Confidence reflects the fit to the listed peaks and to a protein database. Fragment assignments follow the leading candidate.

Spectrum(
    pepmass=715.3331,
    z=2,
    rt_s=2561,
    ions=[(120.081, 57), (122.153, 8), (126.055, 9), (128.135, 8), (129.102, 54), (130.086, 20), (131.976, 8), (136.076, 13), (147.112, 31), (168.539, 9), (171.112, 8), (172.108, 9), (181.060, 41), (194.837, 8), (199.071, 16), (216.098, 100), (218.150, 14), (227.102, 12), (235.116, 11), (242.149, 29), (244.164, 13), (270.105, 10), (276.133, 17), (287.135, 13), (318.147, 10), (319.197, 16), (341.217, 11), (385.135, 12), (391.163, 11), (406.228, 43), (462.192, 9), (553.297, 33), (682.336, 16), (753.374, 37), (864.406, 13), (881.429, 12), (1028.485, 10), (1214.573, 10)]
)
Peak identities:
| m/z | ion |
|---|---|
| 147.112 | y1 +K |
| 218.150 | y2 +A |
| 319.197 | y3 +T |
| 406.228 | y4 +S |
| 553.297 | y5 +F |
| 682.336 | y6 +E |
| 753.374 | y7 +A |
| 881.429 | y8 +Q |
| 1214.573 | y11 +ADF |
| 216.098 | b2 +SQ |
| 287.135 | b3 +A |
| 129.102 | y1-H2O |
| 130.086 | y1-NH3 |
| 864.406 | y8-NH3 |
| 199.071 | b2-NH3 |
| 270.105 | b3-NH3 |
| 385.135 | b4-NH3 |
| 276.133 | int(FQ) |
| 391.163 | int(DFQ) |
| 120.081 | imm F |
Putative peptide: SQADFQAEFSTAK
Estimated probability: 99%
Alternative assignments: nothing close
PTMs: none
Calculated monoisotopic mass: 1428.6521 Da
Precursor mass error: -0.3 ppm
Intensity explained: 70%
Backbone bonds with an ion: 10 of 12
Neutral mass: 1428.652 Da

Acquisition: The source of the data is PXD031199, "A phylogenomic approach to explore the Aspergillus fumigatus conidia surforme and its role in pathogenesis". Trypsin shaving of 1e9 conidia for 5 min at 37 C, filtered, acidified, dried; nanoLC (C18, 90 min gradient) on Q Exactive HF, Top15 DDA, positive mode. Experimental condition: material: conidial surface peptides (trypsin shaving); medium: potato dextrose agar. Peptides were generated by digestion with trypsin. The peptides were measured on Q Exactive HF.